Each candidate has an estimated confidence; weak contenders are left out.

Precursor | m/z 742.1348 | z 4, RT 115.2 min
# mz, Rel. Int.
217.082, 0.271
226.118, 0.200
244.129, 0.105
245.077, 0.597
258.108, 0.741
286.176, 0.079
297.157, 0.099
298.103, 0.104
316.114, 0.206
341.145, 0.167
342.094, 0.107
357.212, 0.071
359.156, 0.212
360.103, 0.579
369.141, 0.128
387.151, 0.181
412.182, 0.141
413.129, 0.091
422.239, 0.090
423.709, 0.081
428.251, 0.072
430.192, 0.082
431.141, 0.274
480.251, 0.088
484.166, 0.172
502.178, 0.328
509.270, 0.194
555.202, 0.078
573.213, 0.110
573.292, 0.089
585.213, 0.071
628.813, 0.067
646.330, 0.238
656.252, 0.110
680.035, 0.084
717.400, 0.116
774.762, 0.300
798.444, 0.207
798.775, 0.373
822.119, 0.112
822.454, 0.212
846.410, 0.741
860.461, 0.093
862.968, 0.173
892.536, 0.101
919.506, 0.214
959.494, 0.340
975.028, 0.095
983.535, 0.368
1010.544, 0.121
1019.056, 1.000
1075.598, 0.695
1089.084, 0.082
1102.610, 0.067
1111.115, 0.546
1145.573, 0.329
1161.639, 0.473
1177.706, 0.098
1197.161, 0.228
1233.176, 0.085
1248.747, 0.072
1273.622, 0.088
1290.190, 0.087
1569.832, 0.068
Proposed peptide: AADEDAATALAQLRPVVQWIAEHSFQK (99%)
Calculated mass: 2964.5094 Da; Error: +0.2 ppm; Explained intensity: 89%; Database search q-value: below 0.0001; Observed mass: 2964.510 Da; Residues the ladder does not order: A1-D3, R14-V17, A21-E22, F25-K27
Peak labels: 422.239 y(3) | 509.270 y(4) | 646.330 y(5) | 846.410 y(7) | 423.709 y(7)(2+) | 959.494 y(8) | 480.251 y(8)(2+) | 1145.573 y(9) | 573.292 y(9)(2+) | 1273.622 y(10) | 862.968 y(14)(2+) | 919.506 y(15)(2+) | 983.535 y(16)(2+) | 1019.056 y(17)(2+) | 1075.598 y(18)(2+) | 717.400 y(18)(3+) | 1111.115 y(19)(2+) | 1161.639 y(20)(2+) | 774.762 y(20)(3+) | 1197.161 y(21)(2+) | 798.444 y(21)(3+) | 822.119 y(22)(3+) | 1290.190 y(23)(2+) | 860.461 y(23)(3+) | 258.108 b(3) | 387.151 b(4) | 502.178 b(5) | 573.213 b(6) | 975.028 y(16)-17(2+) | 1010.544 y(17)-17(2+) | 1102.610 y(19)-17(2+) | 369.141 b(4)-18 | 484.166 b(5)-18 | 555.202 b(6)-18 | 359.156 a(4) | 217.082 DE-28 internal | 226.118 AAT-18 internal | 244.129 AAT internal | 245.077 DE internal | 286.176 TAL internal | 298.103 ADE-18 internal | 316.114 ADE internal | 342.094 DED-18 internal | 357.212 ATAL internal | 360.103 DED internal | 431.141 ADED internal | 798.775 y(21)(3+) isotope | 822.454 y(22)(3+) isotope

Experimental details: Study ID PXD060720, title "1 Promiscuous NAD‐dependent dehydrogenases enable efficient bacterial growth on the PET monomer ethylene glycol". Source species: Paracoccus denitrificans SD1. Sample details: material: cells. The sample was digested using trypsin. Instrument: Orbitrap Exploris 480 (fragmentation by HCD).